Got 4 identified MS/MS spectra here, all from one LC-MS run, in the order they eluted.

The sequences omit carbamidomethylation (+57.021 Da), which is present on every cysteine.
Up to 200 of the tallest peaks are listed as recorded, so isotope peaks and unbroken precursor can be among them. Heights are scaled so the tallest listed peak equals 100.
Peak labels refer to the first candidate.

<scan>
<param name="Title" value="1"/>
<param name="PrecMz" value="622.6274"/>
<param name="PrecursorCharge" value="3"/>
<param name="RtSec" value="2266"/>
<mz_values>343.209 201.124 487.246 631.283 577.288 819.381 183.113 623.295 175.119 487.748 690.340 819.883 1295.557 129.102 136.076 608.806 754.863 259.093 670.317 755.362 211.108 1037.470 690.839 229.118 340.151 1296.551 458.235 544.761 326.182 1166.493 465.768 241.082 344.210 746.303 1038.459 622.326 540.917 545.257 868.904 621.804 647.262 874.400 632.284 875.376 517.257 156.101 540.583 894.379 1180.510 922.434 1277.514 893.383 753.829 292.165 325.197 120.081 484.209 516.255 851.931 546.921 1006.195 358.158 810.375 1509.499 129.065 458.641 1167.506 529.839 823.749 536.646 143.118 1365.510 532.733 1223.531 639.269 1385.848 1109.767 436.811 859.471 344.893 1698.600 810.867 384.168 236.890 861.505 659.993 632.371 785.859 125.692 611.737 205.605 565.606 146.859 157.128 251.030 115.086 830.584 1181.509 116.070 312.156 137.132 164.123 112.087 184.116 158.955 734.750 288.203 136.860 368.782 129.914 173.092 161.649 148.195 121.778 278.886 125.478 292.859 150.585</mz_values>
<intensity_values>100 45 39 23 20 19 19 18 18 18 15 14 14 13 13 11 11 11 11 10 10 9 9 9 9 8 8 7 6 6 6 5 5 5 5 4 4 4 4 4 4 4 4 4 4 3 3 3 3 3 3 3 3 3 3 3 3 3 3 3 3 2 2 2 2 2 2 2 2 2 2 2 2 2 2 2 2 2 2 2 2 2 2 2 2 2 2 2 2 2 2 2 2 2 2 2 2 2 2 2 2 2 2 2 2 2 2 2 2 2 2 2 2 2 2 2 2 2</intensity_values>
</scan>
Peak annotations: 175.119 y1; 343.209 y3; 458.235 y4; 670.317 y6; 487.246 y8^2; 544.761 y9^2; 608.806 y10^2; 690.340 y11^2; 754.863 y12^2; 819.381 y13^2; 868.904 y14^2; 229.118 b2; 358.158 b3; 893.383 b7; 810.867 b13^2; 325.197 y3-H2O; 326.182 y3-NH3; 810.375 y13-H2O^2; 211.108 b2-H2O; 340.151 b3-H2O; 875.376 b7-H2O; 753.829 b12-NH3^2; 201.124 a2; 241.082 int EE-H2O; 259.093 int EE; 292.165 int YK; 516.255 int N(deam)FRP; 112.087 R-NH3 immonium; 120.081 F immonium; 136.076 Y immonium; 344.210 y3 13C; 487.748 y8^2 13C; 690.839 y11^2 13C; 755.362 y12^2 13C; 819.883 y13^2 13C; 894.379 b7 13C
Peptide: EVEEYKN(deam)FRPDDPAR
Est. probability: 0.99
Runners-up: -
Explained intensity: 59%
From protein: Dynamin-1 (DNM1, Q05193)

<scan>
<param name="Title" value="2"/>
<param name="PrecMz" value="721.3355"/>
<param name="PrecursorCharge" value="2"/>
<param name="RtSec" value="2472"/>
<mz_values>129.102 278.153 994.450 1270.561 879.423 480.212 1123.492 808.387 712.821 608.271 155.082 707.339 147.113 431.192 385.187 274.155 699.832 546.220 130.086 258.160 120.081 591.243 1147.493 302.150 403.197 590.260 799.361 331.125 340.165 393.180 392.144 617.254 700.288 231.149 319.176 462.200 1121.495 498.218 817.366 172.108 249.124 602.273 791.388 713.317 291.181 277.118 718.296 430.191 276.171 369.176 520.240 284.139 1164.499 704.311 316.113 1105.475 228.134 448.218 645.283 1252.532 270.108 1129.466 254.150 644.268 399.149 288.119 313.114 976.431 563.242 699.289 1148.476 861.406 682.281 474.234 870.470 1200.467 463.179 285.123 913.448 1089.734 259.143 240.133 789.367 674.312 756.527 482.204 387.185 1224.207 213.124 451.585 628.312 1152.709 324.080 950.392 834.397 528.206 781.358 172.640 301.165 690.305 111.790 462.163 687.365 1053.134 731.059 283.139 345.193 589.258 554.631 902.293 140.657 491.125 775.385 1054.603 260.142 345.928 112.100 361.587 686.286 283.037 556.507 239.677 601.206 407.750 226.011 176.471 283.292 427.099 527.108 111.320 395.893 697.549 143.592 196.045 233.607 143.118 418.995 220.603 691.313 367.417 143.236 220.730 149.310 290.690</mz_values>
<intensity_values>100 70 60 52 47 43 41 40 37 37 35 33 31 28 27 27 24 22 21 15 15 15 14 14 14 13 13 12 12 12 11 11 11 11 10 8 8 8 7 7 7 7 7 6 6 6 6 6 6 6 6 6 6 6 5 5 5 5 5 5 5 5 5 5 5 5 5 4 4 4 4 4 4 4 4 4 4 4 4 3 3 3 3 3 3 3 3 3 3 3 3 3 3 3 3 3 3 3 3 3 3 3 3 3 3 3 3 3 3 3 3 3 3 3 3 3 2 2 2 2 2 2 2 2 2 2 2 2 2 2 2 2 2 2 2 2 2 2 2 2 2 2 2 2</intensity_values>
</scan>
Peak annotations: 147.113 y1; 278.153 y2; 393.180 y3; 480.212 y4; 608.271 y5; 707.339 y6; 808.387 y7; 879.423 y8; 994.450 y9; 1123.492 y10; 1270.561 y11; 172.108 b1; 319.176 b2; 448.218 b3; 563.242 b4; 834.397 b7; 129.102 y1-H2O; 130.086 y1-NH3; 260.142 y2-H2O; 462.200 y4-H2O; 590.260 y5-H2O; 591.243 y5-NH3; 690.305 y6-NH3; 861.406 y8-H2O; 976.431 y9-H2O; 1105.475 y10-H2O; 301.165 b2-H2O; 302.150 b2-NH3; 431.192 b3-NH3; 546.220 b4-NH3; 617.254 b5-NH3; 817.366 b7-NH3; 1147.493 b10-NH3; 291.181 a2; 712.821 p-NH3^2; 228.134 int VQ; 249.124 int FE-CO; 270.108 int DAT-H2O; 277.118 int FE; 288.119 int DAT; 313.114 int QSD-H2O; 316.113 int EDA; 331.125 int QSD; 387.185 int DATV; 392.144 int FED; 430.191 int VQSD; 462.163 int QSDM; 463.179 int FEDA; 120.081 F immonium; 691.313 y6-NH3 13C; 713.317 p-NH3^2 13C
Peptide: (carb)-KFEDATVQSDMK
Est. probability: 0.99
Runners-up: -
Explained intensity: 66%
From protein: Heat shock-related 70 kDa protein 2 (HSPA2, P54652)

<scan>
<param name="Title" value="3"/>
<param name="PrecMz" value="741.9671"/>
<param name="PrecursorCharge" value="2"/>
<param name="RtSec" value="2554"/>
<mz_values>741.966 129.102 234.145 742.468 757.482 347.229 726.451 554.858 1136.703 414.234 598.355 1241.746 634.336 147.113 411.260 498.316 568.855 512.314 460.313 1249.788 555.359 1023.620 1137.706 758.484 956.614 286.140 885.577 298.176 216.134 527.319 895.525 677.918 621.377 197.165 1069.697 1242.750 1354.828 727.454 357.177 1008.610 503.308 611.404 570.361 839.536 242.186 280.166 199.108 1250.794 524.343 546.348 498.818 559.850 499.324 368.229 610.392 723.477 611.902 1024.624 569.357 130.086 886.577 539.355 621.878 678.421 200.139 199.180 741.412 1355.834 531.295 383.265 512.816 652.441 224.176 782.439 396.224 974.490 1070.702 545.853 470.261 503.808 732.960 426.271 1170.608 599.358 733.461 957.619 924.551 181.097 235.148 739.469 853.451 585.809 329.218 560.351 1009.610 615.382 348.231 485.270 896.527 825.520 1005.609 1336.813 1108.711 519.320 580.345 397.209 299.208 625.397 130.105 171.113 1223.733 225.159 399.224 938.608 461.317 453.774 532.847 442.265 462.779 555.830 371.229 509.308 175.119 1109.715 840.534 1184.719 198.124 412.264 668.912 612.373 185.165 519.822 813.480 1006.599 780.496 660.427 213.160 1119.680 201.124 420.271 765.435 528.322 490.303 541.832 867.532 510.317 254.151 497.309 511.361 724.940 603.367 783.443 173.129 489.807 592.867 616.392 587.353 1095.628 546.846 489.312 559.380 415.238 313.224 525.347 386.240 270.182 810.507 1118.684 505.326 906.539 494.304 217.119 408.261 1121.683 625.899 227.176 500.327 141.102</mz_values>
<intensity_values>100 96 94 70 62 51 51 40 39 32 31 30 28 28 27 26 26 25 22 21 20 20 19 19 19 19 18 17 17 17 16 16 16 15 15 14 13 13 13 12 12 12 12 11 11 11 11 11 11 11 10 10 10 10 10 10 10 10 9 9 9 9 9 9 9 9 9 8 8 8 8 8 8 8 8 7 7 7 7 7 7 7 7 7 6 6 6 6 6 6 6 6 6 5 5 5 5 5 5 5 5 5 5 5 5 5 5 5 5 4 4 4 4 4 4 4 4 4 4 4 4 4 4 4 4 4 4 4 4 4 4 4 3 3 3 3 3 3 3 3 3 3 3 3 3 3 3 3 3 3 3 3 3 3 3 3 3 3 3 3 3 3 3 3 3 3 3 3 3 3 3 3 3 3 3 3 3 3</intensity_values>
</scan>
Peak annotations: 147.113 y1; 234.145 y2; 347.229 y3; 460.313 y4; 559.380 y5; 660.427 y6; 757.482 y7; 885.577 y8; 956.614 y9; 1069.697 y10; 1184.719 y11; 592.867 y11^2; 1241.746 y12; 621.377 y12^2; 1354.828 y13; 677.918 y13^2; 242.186 b2; 299.208 b3; 414.234 b4; 527.319 b5; 598.355 b6; 726.451 b7; 924.551 b9; 462.779 b9^2; 1023.620 b10; 512.314 b10^2; 1136.703 b11; 568.855 b11^2; 1249.788 b12; 625.397 b12^2; 1336.813 b13; 668.912 b13^2; 129.102 y1-H2O; 130.086 y1-NH3; 216.134 y2-H2O; 217.119 y2-NH3; 329.218 y3-H2O; 739.469 y7-H2O; 938.608 y9-H2O; 1223.733 y12-H2O; 612.373 y12-H2O^2; 224.176 b2-H2O; 225.159 b2-NH3; 396.224 b4-H2O; 397.209 b4-NH3; 509.308 b5-H2O; 580.345 b6-H2O; 906.539 b9-H2O; 453.774 b9-H2O^2; 1005.609 b10-H2O; 1006.599 b10-NH3; 503.308 b10-H2O^2; 1118.684 b11-H2O; 1119.680 b11-NH3; 559.850 b11-H2O^2; 386.240 a4; 499.324 a5; 570.361 a6; 1108.711 a11; 732.960 p-H2O^2; 741.966 p^2; 171.113 int LG; 173.129 int TV-CO; 181.097 int PT-H2O; 185.165 int VI-CO; 199.108 int PT; 199.180 int II-CO; 200.139 int AK; 201.124 int TV; 213.160 int VI; 227.176 int II; 280.166 int PTV-H2O; 286.140 int LGN(deam); 298.176 int PTV; 313.224 int LAK; 357.177 int GN(deam)LA; 399.224 int LGN(deam)L; 411.260 int PTVI; 426.271 int KPTV; 524.343 int PTVII; 130.105 y1-H2O 13C; 235.148 y2 13C; 348.231 y3 13C; 412.264 int PTVI 13C; 415.238 b4 13C; 461.317 y4 13C; 500.327 a5 13C; 503.808 b10-H2O^2 13C; 512.816 b10^2 13C; 525.347 int PTVII 13C; 528.322 b5 13C; 560.351 b11-H2O^2 13C; 569.357 b11^2 13C; 599.358 b6 13C; 621.878 y12^2 13C; 625.899 b12^2 13C; 678.421 y13^2 13C; 727.454 b7 13C; 733.461 p-H2O^2 13C; 742.468 p^2 13C; 758.484 y7 13C; 886.577 y8 13C; 957.619 y9 13C; 1024.624 b10 13C; 1070.702 y10 13C; 1109.715 a11 13C; 1137.706 b11 13C; 1242.750 y12 13C; 1250.794 b12 13C; 1355.834 y13 13C
Peptide: KLGN(deam)LAKPTVIISK
Est. probability: 0.99
Runners-up: -
Explained intensity: 76%
From protein: Myelin P2 protein (PMP2, P02689)

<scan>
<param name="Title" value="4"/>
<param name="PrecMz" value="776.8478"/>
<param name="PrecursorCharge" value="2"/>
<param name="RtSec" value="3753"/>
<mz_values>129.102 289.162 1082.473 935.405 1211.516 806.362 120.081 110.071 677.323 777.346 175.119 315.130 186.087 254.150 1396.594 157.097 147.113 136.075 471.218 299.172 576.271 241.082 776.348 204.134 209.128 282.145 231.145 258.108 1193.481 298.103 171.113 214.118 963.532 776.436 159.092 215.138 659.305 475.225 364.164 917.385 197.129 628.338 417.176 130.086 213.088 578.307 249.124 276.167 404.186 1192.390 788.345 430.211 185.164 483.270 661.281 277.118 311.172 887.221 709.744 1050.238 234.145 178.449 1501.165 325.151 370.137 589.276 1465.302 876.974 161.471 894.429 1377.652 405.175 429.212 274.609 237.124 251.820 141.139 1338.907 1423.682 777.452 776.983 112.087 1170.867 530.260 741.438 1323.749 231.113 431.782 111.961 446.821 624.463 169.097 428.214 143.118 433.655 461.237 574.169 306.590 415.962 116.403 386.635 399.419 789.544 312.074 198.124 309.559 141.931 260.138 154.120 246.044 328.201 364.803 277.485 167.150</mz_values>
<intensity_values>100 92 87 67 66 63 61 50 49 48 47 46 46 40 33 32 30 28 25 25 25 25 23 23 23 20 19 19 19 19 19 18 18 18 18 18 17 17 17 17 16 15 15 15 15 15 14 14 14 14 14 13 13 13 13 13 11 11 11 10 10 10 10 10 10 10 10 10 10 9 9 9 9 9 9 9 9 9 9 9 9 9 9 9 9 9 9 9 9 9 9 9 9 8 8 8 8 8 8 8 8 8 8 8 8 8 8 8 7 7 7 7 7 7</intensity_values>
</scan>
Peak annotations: 175.119 y1; 289.162 y2; 404.186 y3; 475.225 y4; 576.271 y5; 677.323 y6; 806.362 y7; 935.405 y8; 1082.473 y9; 1211.516 y10; 1396.594 y12; 157.097 b1; 214.118 b2; 471.218 b4; 659.305 y6-H2O; 788.345 y7-H2O; 661.281 y11-H2O^2; 325.151 b3-NH3; 129.102 a1; 186.087 int GQ; 249.124 int EF-CO; 258.108 int QE; 277.118 int EF; 315.130 int GQE; 405.175 int QEF; 112.087 R-NH3 immonium; 120.081 F immonium
Peptide: (carb)-LGQEFEETTADNR
Est. probability: 0.99
Runners-up: -
Explained intensity: 46%
From protein: Myelin P2 protein (PMP2, P02689)

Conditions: Organism: Homo sapiens. The peptides result from digestion with trypsin. Fragmented by HCD.